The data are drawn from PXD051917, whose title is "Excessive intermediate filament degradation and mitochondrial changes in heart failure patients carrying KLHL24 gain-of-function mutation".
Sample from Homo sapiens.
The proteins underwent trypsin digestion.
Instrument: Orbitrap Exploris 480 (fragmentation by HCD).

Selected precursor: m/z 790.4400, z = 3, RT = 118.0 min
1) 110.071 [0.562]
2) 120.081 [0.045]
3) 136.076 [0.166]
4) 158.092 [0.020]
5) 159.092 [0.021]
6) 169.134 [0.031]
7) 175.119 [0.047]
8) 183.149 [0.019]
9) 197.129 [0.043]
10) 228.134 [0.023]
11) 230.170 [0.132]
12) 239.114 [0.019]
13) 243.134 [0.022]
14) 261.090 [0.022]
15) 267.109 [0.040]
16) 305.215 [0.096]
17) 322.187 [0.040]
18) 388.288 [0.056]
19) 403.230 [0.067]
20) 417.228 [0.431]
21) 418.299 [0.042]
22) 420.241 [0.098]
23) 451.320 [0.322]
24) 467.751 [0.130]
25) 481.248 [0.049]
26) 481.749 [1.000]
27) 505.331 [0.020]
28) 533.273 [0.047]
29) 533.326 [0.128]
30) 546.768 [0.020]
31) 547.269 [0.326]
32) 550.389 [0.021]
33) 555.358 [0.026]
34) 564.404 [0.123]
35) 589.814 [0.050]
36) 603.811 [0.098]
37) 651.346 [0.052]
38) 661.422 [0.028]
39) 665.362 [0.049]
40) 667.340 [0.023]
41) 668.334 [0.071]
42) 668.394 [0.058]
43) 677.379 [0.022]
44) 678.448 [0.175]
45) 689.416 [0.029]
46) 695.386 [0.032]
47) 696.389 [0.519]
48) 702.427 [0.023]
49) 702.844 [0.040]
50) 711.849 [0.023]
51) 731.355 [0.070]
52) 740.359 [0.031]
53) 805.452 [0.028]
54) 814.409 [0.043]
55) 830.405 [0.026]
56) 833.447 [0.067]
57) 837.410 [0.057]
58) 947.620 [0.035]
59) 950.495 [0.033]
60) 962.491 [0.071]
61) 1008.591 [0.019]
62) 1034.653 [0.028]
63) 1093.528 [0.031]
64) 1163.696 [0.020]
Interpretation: (tmtpro)-DLYHEMIESGVINLK(tmtpro) [firm, 99%]
Modifications: a TMTpro tag on the N-terminus and a TMTpro tag on K15
Elemental formula: C94[13C]14H175N21[15N]4O31S
Cleavages seen: 13 of 14
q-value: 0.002
Source protein: ATP synthase F(1) complex subunit beta, mitochondrial (ATP5F1B, P06576)
Location: 245-259
Protein's organism: Homo sapiens
Measured neutral mass: 2368.298 Da
Peptide ends: one end was not made by the enzyme
Order not fixed by the main ion series: V11-I12
Ion assignments:
immonium H 110.071
immonium Y 136.076
internal IN 228.134
internal HE-CO 239.114
internal IE 243.134
internal EM 261.090
internal HE 267.109
intact tag 305.215
b4++ 417.228
b1 420.241
y1 451.320
b5++ 481.749
a2 505.331
b2 533.326
b6++ 547.269
y2 564.404
b7++ 603.811
y3-NH3 661.422
b8++ 668.334
a3 668.394
y3 678.448
b3 696.389
b9-H2O++ 702.844
b9++ 711.849
b10-H2O++ 731.355
b10++ 740.359
a4 805.452
b4 833.447
y6 947.620
b5 962.491
y7 1034.653
b6 1093.528
y8 1163.696